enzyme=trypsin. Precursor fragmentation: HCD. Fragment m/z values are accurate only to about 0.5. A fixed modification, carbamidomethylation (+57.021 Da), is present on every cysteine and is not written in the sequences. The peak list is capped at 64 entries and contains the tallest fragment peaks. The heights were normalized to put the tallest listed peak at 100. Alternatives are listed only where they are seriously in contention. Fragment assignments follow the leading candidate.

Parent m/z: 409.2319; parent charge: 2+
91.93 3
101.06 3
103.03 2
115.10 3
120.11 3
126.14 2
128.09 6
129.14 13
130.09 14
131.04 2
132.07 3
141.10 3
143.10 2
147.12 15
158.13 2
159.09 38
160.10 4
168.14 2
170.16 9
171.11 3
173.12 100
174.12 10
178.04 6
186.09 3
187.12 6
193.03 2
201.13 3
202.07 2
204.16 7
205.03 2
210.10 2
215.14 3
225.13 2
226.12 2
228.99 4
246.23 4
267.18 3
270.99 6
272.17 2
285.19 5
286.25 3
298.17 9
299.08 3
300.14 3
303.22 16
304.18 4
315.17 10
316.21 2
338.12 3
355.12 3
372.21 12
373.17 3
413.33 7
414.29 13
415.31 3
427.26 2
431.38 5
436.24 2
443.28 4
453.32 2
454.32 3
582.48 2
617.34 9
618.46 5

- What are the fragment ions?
  147.12: y1 +K
246.23: y2 +V
303.22: y3 +G
617.34: y5 +WQ
201.13: b2 +SL
129.14: y1-H2O
130.09: y1-NH3
285.19: y3-H2O
414.29: y4-NH3
173.12: a2
159.09: immonium W
415.31: y4-NH3 isotope
618.46: y5 isotope

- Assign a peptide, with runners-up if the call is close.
  SLWQGVK
Posterior probability: 99%

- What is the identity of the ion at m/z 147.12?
  Assignment for m/z 147.12: y1, i.e. the last residue (K), charge 1+.

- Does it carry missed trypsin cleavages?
  Zero missed sites.